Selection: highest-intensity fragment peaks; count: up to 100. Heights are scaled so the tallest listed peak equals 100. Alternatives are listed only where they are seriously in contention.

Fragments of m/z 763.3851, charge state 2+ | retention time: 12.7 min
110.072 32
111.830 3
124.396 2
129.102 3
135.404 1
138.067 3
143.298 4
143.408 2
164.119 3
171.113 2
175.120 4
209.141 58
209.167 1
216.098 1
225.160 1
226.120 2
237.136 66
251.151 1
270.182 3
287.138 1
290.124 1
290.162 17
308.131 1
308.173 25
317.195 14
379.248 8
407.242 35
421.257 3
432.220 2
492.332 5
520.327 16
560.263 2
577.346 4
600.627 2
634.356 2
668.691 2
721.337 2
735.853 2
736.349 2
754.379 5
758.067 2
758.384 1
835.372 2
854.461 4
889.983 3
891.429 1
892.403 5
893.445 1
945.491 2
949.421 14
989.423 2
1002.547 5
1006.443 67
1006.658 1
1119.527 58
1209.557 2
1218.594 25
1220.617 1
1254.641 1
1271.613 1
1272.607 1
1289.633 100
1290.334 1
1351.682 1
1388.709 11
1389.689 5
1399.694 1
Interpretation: HVAVIGGGNSAMDAAR [0.99]
PTMs: none; Calculated mass: 1524.7467 Da; Error: +5.9 ppm; Intensity explained: 89%; Cleavages seen: 12 of 15; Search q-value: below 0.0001; From protein: Selenate reductase, YgfK subunit (DEACI_0297, A0A8S0Y4I8); Location: 688-703; Protein's organism: Acididesulfobacillus acetoxydans
Matched peaks:
110.07,imm H
171.11,int VA
175.12,y1
209.14,a2
237.14,b2
270.18,int VAV
290.16,b3-H2O
308.17,b3
317.20,y3
379.25,a4
407.24,b4
432.22,y4
492.33,a5
520.33,b5
560.26,y12^2
577.35,b6
721.34,y7
754.38,parent-H2O^2
835.37,y8
892.40,y9
945.49,b11-H2O
949.42,y10
989.42,y11-NH3
1006.44,y11
1119.53,y12
1218.59,y13
1271.61,y14-H2O
1272.61,y14-NH3
1289.63,y14
1388.71,y15

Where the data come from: The biological material was derived from Acididesulfobacillus acetoxydans. Conditions of this sample: strain: DSM 29876; material: cells; medium: anoxic basal medium with glycerol and yeast extract; time: mid-exponential phase; treatment: sulfate as electron acceptor (20 mM sulfate). The protease used was trypsin. Tandem mass spectra were obtained on Orbitrap Exploris 480 by means of HCD fragmentation.